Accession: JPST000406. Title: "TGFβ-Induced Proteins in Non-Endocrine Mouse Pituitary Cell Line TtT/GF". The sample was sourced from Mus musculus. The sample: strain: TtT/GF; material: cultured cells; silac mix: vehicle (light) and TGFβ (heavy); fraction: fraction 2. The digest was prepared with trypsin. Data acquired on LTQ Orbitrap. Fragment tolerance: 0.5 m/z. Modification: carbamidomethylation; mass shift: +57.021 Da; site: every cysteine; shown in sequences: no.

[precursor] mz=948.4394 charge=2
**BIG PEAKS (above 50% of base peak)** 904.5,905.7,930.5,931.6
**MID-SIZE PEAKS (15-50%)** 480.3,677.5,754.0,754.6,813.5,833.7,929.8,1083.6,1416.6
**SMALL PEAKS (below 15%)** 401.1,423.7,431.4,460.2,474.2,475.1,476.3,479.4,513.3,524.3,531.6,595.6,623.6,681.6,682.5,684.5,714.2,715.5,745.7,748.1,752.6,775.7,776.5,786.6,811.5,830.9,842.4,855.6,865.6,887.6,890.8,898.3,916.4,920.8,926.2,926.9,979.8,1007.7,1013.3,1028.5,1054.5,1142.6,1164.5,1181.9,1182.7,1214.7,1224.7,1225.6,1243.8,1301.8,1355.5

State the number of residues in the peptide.
Residues: 17.

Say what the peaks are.
480.3 [y4] | 595.6 [y5] | 682.5 [y6] | 813.5 [y7] | 1054.5 [y9] | 754.6 [y13^2] | 714.2 [b7] | 842.4 [b8] | 1083.6 [b10] | 1214.7 [b11] | 1301.8 [b12] | 1416.6 [b13] | 1164.5 [y10-18]

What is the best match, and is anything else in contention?
AMADPEVQQIMSDPAMR(+6.02)
Confidence: very high
Alternatives: none

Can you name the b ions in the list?
b7, b8, b10, b11, b12 and b13.

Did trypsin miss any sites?
Missed cleavages: none.

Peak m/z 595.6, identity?
At m/z 595.6: y5, corresponding to the last 5 residues (DPAMR), charge 1+.

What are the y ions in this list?
y4, y5, y6, y7, y9 and y13.